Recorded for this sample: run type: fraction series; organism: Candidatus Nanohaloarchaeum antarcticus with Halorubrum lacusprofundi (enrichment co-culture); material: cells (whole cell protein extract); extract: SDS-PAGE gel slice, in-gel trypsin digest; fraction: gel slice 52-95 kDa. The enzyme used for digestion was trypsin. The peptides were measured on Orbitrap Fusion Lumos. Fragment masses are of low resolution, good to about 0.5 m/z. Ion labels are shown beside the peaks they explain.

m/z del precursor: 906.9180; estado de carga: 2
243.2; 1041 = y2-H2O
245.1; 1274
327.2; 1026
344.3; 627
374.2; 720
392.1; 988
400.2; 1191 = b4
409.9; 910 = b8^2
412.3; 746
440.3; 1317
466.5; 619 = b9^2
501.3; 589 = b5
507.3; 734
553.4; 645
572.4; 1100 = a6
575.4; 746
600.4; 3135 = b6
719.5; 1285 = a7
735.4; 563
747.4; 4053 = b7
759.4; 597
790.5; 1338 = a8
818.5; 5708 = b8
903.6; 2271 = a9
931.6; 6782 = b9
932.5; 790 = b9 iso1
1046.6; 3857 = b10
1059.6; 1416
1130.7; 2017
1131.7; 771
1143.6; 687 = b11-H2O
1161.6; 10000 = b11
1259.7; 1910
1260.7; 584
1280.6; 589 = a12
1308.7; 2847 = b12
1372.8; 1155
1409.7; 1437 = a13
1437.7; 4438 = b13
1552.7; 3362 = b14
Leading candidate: RGADTVFALDDFEDEL
Estimated probability: 99%
Modified residues: none; Monoisotopic mass: 1811.8214 Da; Matched intensity: 76%; Bonds covered: 11 of 15; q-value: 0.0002; Measured neutral mass: 1811.821 Da; Order not fixed by the main ion series: R1-D4, E15-L16